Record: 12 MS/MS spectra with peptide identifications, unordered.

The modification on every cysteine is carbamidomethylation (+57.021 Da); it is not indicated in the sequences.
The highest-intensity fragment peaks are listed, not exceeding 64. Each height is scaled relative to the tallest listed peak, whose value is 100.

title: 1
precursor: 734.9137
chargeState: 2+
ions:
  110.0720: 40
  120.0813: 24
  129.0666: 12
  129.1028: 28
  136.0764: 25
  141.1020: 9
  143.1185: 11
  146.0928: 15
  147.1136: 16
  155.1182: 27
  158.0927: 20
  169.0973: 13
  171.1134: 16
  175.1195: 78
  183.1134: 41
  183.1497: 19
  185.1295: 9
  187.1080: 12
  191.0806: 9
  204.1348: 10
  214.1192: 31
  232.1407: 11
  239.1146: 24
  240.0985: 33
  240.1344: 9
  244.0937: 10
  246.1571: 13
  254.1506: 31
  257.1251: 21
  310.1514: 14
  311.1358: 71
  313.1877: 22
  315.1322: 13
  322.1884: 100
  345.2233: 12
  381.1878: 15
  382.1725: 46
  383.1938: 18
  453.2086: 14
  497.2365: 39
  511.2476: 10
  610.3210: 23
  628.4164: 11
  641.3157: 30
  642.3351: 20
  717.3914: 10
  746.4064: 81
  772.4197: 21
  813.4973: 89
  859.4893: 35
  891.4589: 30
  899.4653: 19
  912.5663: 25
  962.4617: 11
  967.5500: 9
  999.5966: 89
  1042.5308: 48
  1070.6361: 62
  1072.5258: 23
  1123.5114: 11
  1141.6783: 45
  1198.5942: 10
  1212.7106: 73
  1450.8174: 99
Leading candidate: QQAAASVGQGLLVAR (confident, 99%)
Calculated monoisotopic mass: 1467.8158 Da | Mass error: -2.0 ppm | Protein match: Glutamate 5-kinase (proB, A0ABY3Z690) | Protein's organism: Streptomyces rimosus
Assigned peaks: 143.1185 int. GL-CO | 158.0927 y1-NH3 | 169.0973 int. SV-H2O | 171.1134 int. GL | 175.1195 y1 | 187.1080 int. SV | 214.1192 int. AAA | 239.1146 b2-H2O | 240.0985 b2-NH3 | 246.1571 y2 | 257.1251 b2 | 310.1514 b3-H2O | 311.1358 b3-NH3 | 345.2233 y3 | 381.1878 b4-H2O | 382.1725 b4-NH3 | 453.2086 b5-NH3 | 628.4164 y6 | 813.4973 y8 | 912.5663 y9 | 999.5966 y10 | 1070.6361 y11 | 1141.6783 y12 | 1212.7106 y13

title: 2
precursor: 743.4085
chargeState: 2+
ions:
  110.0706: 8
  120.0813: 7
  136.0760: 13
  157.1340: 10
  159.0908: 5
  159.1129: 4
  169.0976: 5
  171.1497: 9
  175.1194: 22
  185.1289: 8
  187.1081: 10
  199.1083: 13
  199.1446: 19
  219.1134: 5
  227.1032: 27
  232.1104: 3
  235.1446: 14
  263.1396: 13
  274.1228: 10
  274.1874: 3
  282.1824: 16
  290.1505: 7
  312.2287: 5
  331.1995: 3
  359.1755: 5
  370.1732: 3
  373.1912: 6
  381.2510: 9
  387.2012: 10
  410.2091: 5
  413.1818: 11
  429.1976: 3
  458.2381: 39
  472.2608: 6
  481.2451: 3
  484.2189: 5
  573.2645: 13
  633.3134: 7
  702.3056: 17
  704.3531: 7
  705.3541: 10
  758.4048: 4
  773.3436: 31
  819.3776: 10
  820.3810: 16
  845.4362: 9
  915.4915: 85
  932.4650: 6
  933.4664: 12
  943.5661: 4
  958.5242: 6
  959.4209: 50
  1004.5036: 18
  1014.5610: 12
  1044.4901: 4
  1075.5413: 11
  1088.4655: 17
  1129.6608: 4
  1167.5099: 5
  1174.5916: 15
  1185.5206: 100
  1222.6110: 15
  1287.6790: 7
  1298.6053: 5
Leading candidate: VVICVPSGITGVER (fairly confident, 90%)
Calculated monoisotopic mass: 1484.8021 Da | Mass error: +0.2 ppm | Protein match: Cell shape-determining protein MreB (mreB1, A0ABY3Z5X3) | Protein's organism: Streptomyces rimosus
Assigned peaks: 171.1497 a2 | 175.1194 y1 | 199.1446 b2 | 312.2287 b3 | 373.1912 int. VIC | 472.2608 b4 | 915.4915 y9 | 1014.5610 y10 | 1174.5916 y11 | 1287.6790 y12

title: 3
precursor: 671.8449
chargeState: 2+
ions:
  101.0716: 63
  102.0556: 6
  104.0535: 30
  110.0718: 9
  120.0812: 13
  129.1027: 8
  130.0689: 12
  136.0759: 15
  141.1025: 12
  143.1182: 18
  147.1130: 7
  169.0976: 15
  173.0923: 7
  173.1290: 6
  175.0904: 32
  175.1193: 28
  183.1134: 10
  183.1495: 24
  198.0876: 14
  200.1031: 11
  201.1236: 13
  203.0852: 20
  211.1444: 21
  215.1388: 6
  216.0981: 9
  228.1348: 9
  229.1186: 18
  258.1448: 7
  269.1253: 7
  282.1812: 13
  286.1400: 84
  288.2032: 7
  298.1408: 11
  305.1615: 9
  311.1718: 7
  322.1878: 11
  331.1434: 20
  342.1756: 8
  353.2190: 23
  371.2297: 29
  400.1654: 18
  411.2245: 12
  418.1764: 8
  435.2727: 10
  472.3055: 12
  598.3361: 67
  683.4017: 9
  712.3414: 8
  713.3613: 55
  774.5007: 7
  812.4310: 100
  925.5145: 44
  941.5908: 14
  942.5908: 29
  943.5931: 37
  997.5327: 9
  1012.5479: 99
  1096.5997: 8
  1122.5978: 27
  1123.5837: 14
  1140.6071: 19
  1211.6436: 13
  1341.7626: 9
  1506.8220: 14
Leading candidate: MAQSIVDYIFR (confident, 99%)
Calculated monoisotopic mass: 1341.6751 Da | Mass error: +0.1 ppm | Protein match: Vitamin B12-dependent ribonucleotide reductase (nrdJ, A0ABY3YX39) | Protein's organism: Streptomyces rimosus
Assigned peaks: 101.0716 imm. Q | 104.0535 imm. M | 120.0812 imm. F | 136.0759 imm. Y | 173.1290 int. SI-CO | 175.0904 a2 | 175.1193 y1 | 183.1134 int. SI-H2O | 198.0876 int. QS-H2O | 200.1031 int. AQ | 201.1236 int. SI | 203.0852 b2 | 216.0981 int. QS | 305.1615 y2-NH3 | 322.1878 y2 | 331.1434 b3 | 400.1654 b4-H2O | 418.1764 b4 | 435.2727 y3 | 598.3361 y4 | 713.3613 y5 | 812.4310 y6 | 925.5145 y7 | 1012.5479 y8 | 1122.5978 y9-H2O | 1123.5837 y9-NH3 | 1140.6071 y9 | 1211.6436 y10

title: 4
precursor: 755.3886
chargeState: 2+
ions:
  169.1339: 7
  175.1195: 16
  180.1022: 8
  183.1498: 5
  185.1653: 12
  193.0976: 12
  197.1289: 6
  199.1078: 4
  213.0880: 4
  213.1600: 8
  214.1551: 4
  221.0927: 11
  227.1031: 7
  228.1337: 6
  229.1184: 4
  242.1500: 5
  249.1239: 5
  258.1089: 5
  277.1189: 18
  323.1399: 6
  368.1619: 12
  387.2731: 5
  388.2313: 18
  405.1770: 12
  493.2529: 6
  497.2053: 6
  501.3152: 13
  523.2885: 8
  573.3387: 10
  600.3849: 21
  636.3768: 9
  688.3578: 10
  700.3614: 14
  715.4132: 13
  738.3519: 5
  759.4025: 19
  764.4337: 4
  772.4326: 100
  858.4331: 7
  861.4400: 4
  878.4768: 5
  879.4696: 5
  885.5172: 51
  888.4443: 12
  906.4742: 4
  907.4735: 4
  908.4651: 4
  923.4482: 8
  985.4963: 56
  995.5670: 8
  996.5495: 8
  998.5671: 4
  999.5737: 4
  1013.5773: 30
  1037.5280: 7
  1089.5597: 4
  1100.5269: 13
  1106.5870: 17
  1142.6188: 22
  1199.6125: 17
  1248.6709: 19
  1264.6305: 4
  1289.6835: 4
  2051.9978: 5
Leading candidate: GYFEQIGDVIGGVR (confident, 99%)
Calculated monoisotopic mass: 1508.7623 Da | Mass error: +0.2 ppm | Protein match: non-specific serine/threonine protein kinase (prkC4, A0ABY3ZAK3) | Protein's organism: Streptomyces rimosus
Assigned peaks: 175.1195 y1 | 185.1653 int. VI-CO | 193.0976 a2 | 213.1600 int. VI | 214.1551 int. QI-CO | 221.0927 b2 | 228.1337 int. IGG | 242.1500 int. QI | 249.1239 int. FE-CO | 258.1089 int. EQ | 277.1189 int. FE | 368.1619 b3 | 388.2313 y4 | 405.1770 int. FEQ | 497.2053 b4 | 501.3152 y5 | 600.3849 y6 | 715.4132 y7 | 738.3519 b6 | 772.4326 y8 | 885.5172 y9 | 995.5670 y10-H2O | 996.5495 y10-NH3 | 1013.5773 y10 | 1142.6188 y11 | 1289.6835 y12

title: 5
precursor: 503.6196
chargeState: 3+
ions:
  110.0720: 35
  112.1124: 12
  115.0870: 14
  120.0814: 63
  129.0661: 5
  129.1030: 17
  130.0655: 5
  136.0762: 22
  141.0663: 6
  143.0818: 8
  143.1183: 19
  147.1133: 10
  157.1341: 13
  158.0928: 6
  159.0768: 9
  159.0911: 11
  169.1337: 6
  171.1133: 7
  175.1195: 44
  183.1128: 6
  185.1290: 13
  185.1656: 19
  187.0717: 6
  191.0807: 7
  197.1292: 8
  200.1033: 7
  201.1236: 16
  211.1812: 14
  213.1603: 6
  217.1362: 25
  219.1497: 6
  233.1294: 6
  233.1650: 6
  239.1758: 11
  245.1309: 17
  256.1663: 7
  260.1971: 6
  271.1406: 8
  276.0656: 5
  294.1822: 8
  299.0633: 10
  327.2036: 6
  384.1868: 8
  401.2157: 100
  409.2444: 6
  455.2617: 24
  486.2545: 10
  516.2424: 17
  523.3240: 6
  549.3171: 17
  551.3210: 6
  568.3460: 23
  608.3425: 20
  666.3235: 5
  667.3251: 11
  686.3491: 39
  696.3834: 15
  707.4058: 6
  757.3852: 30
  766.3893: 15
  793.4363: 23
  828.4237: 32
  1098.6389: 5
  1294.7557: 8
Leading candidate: LAAAQLLAAGLDPER (confident, 99%)
Calculated monoisotopic mass: 1507.8358 Da | Mass error: +0.7 ppm | Protein match: Tryptophan--tRNA ligase (trpS2, A0ABY3YZN8) | Protein's organism: Streptomyces rimosus
Assigned peaks: 157.1341 a2 | 158.0928 y1-NH3 | 175.1195 y1 | 185.1290 b2 | 200.1033 int. AAG | 256.1663 b3 | 271.1406 int. AAQ | 327.2036 b4 | 384.1868 y3-NH3 | 401.2157 y3 | 455.2617 b5 | 516.2424 y4 | 551.3210 b6-NH3 | 568.3460 b6 | 686.3491 y6 | 757.3852 y7 | 828.4237 y8

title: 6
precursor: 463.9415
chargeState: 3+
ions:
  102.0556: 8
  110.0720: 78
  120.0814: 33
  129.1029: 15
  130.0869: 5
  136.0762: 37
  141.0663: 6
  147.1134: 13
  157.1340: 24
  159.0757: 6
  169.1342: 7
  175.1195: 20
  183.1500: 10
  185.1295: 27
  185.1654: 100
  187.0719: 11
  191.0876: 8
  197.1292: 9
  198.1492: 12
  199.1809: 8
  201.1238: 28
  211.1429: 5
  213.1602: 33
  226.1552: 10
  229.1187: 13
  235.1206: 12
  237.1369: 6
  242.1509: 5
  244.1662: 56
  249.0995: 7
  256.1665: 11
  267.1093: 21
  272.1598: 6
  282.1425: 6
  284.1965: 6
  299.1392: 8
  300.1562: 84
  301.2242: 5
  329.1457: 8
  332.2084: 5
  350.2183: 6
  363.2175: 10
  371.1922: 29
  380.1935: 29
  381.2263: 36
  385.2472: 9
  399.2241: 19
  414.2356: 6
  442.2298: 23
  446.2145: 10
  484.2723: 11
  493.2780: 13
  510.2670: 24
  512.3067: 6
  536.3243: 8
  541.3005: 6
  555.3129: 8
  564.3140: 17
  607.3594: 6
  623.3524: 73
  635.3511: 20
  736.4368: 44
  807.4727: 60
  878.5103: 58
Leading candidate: VLADIAAILEHPK (confident, 99%)
Calculated monoisotopic mass: 1388.8028 Da | Mass error: -0.1 ppm | Protein match: Dihydrolipoamide acetyltransferase component of pyruvate dehydrogenase complex (pdhC, A0ABY3Z3B4) | Protein's organism: Streptomyces rimosus
Assigned peaks: 102.0556 imm. E | 110.0720 imm. H | 129.1029 y1-H2O | 130.0869 y1-NH3 | 147.1134 y1 | 157.1340 int. LA-CO | 159.0757 int. AD-CO | 185.1295 int. LA | 185.1654 a2 | 187.0719 int. AD | 201.1238 int. DI-CO | 213.1602 b2 | 226.1552 y2-H2O | 229.1187 int. DI | 235.1206 int. HP | 244.1662 y2 | 249.0995 int. EH-H2O | 256.1665 int. IAA | 267.1093 int. EH | 284.1965 b3 | 300.1562 int. LAD | 363.2175 y3-H2O | 371.1922 int. ADIA | 380.1935 int. LEH | 381.2263 y3 | 399.2241 b4 | 493.2780 int. ILEH | 510.2670 y4 | 512.3067 b5 | 623.3524 y5 | 736.4368 y6 | 807.4727 y7 | 878.5103 y8

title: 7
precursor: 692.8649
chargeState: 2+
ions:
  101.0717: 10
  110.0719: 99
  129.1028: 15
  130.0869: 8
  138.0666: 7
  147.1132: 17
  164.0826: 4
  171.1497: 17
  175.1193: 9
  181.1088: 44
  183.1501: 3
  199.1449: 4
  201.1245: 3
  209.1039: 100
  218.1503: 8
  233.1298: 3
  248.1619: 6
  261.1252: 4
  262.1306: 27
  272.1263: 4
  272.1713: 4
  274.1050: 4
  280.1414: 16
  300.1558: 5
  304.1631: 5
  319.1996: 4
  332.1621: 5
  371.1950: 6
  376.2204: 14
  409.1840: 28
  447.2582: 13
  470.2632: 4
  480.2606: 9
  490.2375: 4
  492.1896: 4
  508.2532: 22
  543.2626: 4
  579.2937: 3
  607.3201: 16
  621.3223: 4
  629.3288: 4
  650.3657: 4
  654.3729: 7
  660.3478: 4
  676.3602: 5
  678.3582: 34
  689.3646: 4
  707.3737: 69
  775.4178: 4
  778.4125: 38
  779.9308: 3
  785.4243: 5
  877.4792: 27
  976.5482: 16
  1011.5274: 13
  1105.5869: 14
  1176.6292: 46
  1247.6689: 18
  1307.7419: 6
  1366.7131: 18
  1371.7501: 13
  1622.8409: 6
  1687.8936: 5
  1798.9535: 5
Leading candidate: HAAEVVAPYAGTAK (confident, 99%)
Calculated monoisotopic mass: 1383.7147 Da | Mass error: +0.4 ppm | Protein match: Transcriptional regulator (SRIMR7_19790, A0ABY3Z3Q5) | Protein's organism: Streptomyces rimosus
Assigned peaks: 110.0719 imm. H | 129.1028 y1-H2O | 130.0869 y1-NH3 | 147.1132 y1 | 171.1497 int. VV-CO | 181.1088 a2 | 199.1449 int. VV | 201.1245 y2-NH3 | 209.1039 b2 | 218.1503 y2 | 233.1298 int. PY-CO | 261.1252 int. PY | 262.1306 b3-H2O | 272.1263 int. AAE | 280.1414 b3 | 300.1558 int. AEV | 319.1996 y3 | 332.1621 int. APY | 371.1950 int. AAEV | 376.2204 y4 | 409.1840 b4 | 447.2582 y5 | 480.2606 y10-NH3 2+ | 490.2375 b5-H2O | 508.2532 b5 | 607.3201 b6 | 650.3657 a7 | 660.3478 b7-H2O | 678.3582 b7 | 689.3646 y7-H2O | 707.3737 y7 | 775.4178 b8 | 778.4125 y8 | 877.4792 y9 | 976.5482 y10 | 1105.5869 y11 | 1176.6292 y12 | 1247.6689 y13

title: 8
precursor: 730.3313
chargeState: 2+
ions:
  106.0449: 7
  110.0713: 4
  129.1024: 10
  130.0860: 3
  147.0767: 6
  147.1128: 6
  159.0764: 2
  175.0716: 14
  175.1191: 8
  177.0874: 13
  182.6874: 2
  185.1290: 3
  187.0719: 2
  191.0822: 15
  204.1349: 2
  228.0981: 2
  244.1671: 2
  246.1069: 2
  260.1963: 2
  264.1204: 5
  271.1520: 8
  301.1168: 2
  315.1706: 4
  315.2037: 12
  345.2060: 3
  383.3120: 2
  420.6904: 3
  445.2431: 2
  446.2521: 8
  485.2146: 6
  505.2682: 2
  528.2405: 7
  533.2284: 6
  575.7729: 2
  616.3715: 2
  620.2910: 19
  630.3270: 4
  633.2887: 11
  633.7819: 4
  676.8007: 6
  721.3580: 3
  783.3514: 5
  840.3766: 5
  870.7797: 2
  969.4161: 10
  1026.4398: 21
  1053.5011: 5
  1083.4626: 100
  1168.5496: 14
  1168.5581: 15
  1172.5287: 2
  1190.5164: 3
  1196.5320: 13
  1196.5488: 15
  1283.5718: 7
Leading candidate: GGRPHDYGEGGLSSA (confident, 99%)
Calculated monoisotopic mass: 1458.6488 Da | Mass error: -0.5 ppm | Protein match: Uncharacterized protein (SRIMR7_23715, A0ABY3Z9P4) | Protein's organism: Streptomyces rimosus
Assigned peaks: 110.0713 imm. H | 147.0767 int. SS-CO | 159.0764 y2-H2O | 175.0716 int. SS | 177.0874 y2 | 187.0719 int. GE | 246.1069 y3-H2O | 264.1204 y3 | 271.1520 b3 | 301.1168 int. GEGG | 420.6904 b8 2+ | 485.2146 b9 2+ | 505.2682 b5 | 533.2284 b11-H2O 2+ | 620.2910 b6 | 633.2887 b13-H2O 2+ | 633.7819 b13-NH3 2+ | 676.8007 b14-H2O 2+ | 783.3514 b7 | 840.3766 b8 | 969.4161 b9 | 1026.4398 b10 | 1083.4626 b11 | 1168.5496 a12 | 1196.5488 b12 | 1283.5718 b13

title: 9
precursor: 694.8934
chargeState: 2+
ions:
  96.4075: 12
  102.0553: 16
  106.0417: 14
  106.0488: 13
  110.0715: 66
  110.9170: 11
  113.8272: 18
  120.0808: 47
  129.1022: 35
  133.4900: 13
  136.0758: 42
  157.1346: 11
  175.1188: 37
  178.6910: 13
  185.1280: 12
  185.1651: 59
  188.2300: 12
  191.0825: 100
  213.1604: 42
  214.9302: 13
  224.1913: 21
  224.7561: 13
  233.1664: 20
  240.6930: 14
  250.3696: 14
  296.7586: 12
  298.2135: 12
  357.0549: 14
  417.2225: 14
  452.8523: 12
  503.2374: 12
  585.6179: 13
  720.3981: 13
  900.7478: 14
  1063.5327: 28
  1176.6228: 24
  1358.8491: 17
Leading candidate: VLIDDLSFTLPR (fairly confident, 90%)
Calculated monoisotopic mass: 1387.7711 Da | Mass error: +0.8 ppm | Protein match: Energy-dependent translational throttle protein EttA (ettA, A0ABY3Z888) | Protein's organism: Streptomyces rimosus
Assigned peaks: 120.0808 imm. F | 175.1188 y1 | 185.1651 a2 | 213.1604 b2 | 720.3981 y6 | 1063.5327 y9 | 1176.6228 y10

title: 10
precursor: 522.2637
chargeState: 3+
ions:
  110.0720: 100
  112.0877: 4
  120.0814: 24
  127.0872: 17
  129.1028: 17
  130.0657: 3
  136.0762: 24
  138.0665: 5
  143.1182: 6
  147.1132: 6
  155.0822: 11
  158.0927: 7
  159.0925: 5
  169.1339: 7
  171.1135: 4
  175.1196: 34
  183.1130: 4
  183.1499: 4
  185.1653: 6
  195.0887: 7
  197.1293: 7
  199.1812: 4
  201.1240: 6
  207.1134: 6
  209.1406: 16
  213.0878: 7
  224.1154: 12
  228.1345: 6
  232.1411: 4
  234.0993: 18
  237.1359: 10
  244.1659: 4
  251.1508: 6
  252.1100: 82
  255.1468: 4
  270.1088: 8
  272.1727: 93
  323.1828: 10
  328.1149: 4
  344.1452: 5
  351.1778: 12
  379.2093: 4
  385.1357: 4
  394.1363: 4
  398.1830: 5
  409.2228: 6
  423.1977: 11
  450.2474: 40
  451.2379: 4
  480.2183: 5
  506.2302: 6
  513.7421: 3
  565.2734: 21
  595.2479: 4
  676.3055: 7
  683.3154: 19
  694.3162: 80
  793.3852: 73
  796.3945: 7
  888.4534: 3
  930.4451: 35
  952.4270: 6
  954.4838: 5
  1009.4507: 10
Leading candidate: GPDDLLPYHLGDPR (fairly confident, 90%)
Calculated monoisotopic mass: 1563.7682 Da | Mass error: +0.7 ppm | Protein match: Enhanced intracellular survival protein (eis2, A0ABY3Z106) | Protein's organism: Streptomyces rimosus
Assigned peaks: 110.0720 imm. H | 112.0877 imm. R-NH3 | 127.0872 a2 | 136.0762 imm. Y | 155.0822 b2 | 158.0927 y1-NH3 | 175.1196 y1 | 255.1468 y2-NH3 | 270.1088 b3 | 272.1727 y2 | 328.1149 int. PDD | 344.1452 int. DDL | 385.1357 b4 | 398.1830 int. PYH | 423.1977 int. HLGD | 683.3154 int. PYHLGD | 954.4838 y8

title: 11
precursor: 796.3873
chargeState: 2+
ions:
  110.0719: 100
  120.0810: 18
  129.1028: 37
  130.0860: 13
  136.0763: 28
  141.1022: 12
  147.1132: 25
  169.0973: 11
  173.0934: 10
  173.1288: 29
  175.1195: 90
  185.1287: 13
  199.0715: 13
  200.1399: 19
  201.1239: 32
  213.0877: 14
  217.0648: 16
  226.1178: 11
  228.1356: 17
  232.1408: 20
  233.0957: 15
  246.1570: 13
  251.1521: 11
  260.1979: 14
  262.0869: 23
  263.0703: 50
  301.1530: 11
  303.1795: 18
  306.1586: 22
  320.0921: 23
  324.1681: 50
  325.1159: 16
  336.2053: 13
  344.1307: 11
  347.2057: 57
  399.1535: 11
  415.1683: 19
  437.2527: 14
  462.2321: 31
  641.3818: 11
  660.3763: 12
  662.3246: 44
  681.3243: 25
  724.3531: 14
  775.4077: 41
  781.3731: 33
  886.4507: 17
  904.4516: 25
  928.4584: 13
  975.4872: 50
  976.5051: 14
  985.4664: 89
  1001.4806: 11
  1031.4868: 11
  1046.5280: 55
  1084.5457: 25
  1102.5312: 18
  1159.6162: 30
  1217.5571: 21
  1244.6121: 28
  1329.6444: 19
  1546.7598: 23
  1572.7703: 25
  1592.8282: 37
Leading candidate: EMTALAAEIGNTNTR (confident, 99%)
Calculated monoisotopic mass: 1590.7672 Da | Mass error: -4.5 ppm | Protein match: Uncharacterized protein (SRIMR7_41315, A0ABY3ZEN3) | Protein's organism: Streptomyces rimosus
Assigned peaks: 175.1195 y1 | 233.0957 a2 | 344.1307 b3-H2O | 415.1683 b4-H2O | 662.3246 y6 | 775.4077 y7 | 904.4516 y8 | 975.4872 y9 | 1046.5280 y10 | 1159.6162 y11

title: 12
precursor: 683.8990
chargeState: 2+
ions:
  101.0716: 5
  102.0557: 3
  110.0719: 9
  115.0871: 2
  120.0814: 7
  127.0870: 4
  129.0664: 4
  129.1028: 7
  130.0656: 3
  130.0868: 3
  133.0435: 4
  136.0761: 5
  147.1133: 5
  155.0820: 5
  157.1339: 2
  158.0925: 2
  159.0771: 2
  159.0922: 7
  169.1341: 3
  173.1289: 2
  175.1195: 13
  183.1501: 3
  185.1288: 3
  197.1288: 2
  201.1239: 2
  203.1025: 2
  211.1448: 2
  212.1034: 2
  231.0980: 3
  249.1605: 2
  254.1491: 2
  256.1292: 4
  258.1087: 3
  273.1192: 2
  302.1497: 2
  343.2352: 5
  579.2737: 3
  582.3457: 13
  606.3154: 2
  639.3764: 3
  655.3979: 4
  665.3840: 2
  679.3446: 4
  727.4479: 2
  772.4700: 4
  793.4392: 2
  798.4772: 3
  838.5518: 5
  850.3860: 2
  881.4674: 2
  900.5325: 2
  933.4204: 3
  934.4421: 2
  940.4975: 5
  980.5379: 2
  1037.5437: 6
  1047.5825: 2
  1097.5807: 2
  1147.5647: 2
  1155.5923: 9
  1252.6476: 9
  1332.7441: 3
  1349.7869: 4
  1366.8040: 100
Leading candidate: WGERPLAAVVLR (fairly confident, 90%)
Calculated monoisotopic mass: 1365.7881 Da | Mass error: -3.4 ppm | Protein match: Long-chain-fatty-acid--CoA ligase (SRIMR7_18800, A0ABY3Z6Y0) | Protein's organism: Streptomyces rimosus
Assigned peaks: 102.0557 imm. E | 158.0925 y1-NH3 | 159.0922 imm. W | 175.1195 y1 | 582.3457 y11-NH3 2+ | 838.5518 y8 | 881.4674 b8 | 980.5379 b9 | 1366.8040 p

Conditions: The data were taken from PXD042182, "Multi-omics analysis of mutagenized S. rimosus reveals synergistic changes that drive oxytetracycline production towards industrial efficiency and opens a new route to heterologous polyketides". Species sampled: Streptomyces rimosus subsp. rimosus. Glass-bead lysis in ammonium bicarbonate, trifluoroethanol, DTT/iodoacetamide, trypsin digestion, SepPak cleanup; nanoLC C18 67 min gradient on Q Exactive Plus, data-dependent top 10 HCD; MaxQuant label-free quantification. The protein sample was treated with trypsin for digestion. Fragment peaks have been charge-reduced to 1+ wherever their charge could be determined.